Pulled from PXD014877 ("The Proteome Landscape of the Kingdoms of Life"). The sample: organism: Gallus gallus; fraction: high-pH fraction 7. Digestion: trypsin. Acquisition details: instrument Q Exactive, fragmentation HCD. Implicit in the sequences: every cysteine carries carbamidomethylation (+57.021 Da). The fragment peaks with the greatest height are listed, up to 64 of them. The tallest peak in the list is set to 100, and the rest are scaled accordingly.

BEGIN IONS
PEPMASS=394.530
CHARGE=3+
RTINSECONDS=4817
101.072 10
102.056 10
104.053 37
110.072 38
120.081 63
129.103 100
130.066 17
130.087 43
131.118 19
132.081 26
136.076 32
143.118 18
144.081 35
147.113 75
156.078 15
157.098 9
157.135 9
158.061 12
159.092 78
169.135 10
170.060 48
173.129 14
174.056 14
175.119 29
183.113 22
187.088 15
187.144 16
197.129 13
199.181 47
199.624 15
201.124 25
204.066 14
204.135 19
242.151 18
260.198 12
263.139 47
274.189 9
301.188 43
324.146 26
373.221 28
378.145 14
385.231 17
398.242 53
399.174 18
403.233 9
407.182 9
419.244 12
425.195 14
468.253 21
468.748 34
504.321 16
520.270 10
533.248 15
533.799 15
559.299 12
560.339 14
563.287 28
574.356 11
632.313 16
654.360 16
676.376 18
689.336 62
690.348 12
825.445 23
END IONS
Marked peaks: [(147.113, "y1 +K"), (204.135, "y2 +G"), (301.188, "y3 +P"), (398.242, "y4 +P"), (199.624, "y4^2+"), (324.146, "b2 +WH"), (425.195, "b3 +T"), (129.103, "y1-H2O"), (130.087, "y1-NH3"), (407.182, "b3-H2O"), (520.270, "b4-H2O"), (104.053, "immonium M"), (110.072, "immonium H"), (159.092, "immonium W")]
Putative peptide: WHTLMDPPGK (confidence 99%)
Chemical formula: C54H80N14O14S | Monoisotopic mass: 1180.5699 Da | Matched intensity: 35% | Backbone bonds with an ion: 6 of 9 | Protein's organism: Gallus gallus | Stretches of unproven order: W1-H2, L4-D6